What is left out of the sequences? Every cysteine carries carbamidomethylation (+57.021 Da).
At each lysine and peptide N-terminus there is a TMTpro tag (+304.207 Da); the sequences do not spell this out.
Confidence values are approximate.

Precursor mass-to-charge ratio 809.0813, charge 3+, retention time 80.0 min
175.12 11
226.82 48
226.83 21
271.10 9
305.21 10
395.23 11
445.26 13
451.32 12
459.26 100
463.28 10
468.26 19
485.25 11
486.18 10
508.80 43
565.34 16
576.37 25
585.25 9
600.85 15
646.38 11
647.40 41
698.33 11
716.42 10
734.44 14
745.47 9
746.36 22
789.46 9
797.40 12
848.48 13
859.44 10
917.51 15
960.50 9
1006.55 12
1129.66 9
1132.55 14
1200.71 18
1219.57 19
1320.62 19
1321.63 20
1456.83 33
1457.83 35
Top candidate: GTLASNSAVTSGDTLGGFYFR 99%
Modifications: only the fixed ones | Monoisotopic mass: 2424.2246 Da | Bond coverage: 14 of 20 | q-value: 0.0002 | From protein: Putative YapH protein (yapH, Q6MNV0) | Observed mass: 2424.222 Da | Residues the ladder does not order: G1-T2, S7-A8, G12-D13, G16-F18, Y19-F20
Labelled peaks: 175.12 (y_1 +R), 485.25 (y_3 +YF), 746.36 (y_6 +GGF), 859.44 (y_7 +L), 960.50 (y_8 +T), 1132.55 (y_10 +GD), 1219.57 (y_11 +S), 1320.62 (y_12 +T), 463.28 (b_2 +GT), 576.37 (b_3 +L), 647.40 (b_4 +A), 734.44 (b_5 +S), 848.48 (b_6 +N), 1006.55 (b_8 +SA), 716.42 (b_5-H2O), 917.51 (b_7-H2O), 305.21 (whole tag), 1321.63 (y_12 13C)

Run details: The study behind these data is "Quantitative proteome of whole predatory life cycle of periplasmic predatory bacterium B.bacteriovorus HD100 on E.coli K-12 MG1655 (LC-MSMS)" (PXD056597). The specimen is from Bdellovibrio bacteriovorus HD100. Peptides were generated by digestion with trypsin. Acquisition was done on Orbitrap Fusion Lumos.